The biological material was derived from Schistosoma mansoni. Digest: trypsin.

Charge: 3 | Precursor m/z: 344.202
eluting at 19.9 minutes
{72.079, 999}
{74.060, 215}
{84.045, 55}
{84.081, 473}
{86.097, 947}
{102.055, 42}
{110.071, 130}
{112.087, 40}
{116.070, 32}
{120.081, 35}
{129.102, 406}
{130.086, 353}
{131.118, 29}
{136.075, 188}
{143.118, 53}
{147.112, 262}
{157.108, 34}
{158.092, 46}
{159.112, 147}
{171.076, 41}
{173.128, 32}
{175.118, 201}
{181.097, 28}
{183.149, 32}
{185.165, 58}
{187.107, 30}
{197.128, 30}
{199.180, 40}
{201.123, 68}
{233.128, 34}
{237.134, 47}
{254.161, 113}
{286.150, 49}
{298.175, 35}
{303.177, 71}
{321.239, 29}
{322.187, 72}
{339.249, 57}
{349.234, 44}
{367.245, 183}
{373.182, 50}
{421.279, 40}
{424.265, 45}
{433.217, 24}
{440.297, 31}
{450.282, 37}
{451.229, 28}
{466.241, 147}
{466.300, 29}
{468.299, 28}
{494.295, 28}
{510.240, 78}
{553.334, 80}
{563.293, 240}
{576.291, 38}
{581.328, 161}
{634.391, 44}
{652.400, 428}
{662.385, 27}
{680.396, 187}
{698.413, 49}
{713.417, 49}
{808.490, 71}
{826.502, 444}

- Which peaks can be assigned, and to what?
  y1++	74.06
immonium K-NH3	84.08
immonium L/I	86.10
immonium R-NH3	112.09
y1-H2O+	129.10
y1-NH3+	130.09
y1+	147.11
b3-H2O++	175.12
b2-NH3+	237.13
b2+	254.16
a3+	339.25
b3-H2O+	349.23
b3+	367.25

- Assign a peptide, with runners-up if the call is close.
  RPIWSMIK (0.90)

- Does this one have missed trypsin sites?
  No missed cleavages.

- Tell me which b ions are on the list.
  b2 and b3.